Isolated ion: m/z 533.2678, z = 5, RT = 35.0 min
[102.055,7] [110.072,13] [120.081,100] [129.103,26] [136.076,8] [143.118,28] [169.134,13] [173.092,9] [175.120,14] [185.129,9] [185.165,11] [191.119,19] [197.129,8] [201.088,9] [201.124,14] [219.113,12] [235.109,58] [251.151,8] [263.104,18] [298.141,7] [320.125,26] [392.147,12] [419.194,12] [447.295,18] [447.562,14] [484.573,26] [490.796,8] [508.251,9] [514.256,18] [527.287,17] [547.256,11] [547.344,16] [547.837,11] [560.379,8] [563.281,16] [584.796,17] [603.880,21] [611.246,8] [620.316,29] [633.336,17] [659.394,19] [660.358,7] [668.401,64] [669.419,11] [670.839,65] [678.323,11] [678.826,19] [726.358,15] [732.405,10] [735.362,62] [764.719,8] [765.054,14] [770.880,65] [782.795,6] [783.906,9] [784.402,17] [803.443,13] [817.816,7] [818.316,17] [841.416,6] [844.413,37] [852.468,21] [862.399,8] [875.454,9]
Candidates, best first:
1. DGFVQISDIFAETADQEREHAKR [very high]
Formula: C114H176N34O40 | Theoretical neutral mass: 2661.2783 Da | Error: +9.1 ppm | Matched intensity: 50% | Cleavages seen: 12 of 22 | From protein: Rubrerythrin (rbr, P24931) | Protein positions: 37-59 | Residues the ladder does not order: D1-F3, I6-D8, Q16-K22
Assignments:
102.055	immonium E
110.072	immonium H
120.081	immonium F
173.092	internal-TA
175.120	y1
191.119	internal-FA-CO
201.088	internal-AE
201.124	internal-IS
219.113	internal-FA
320.125	b3
419.194	b4
447.562	y11^3
514.256	y13^3
527.287	y8^2
547.256	b5
563.281	y14^3
584.796	y9^2
620.316	y10^2
670.839	y11^2
726.358	y12-H2O^2
735.362	y12^2
770.880	y13^2
844.413	y14^2
862.399	b8
Looks chimeric with: DFEILKEYLTAKK, 3+, precursor 533.30. Ions: b2 263.104, b3 392.147, y4 447.295, y5 560.379, b7 875.454

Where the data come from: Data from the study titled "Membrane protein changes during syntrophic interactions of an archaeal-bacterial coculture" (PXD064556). The study's record names Nitratidesulfovibrio vulgaris str. Hildenborough and Methanococcus maripaludis S2. Conditions of this sample: material: whole cells; medium: CCMA medium, anaerobic, 37 °C; time: stationary phase. The digestion used trypsin. Note that the data were acquired on Orbitrap Exploris 480 with HCD fragmentation.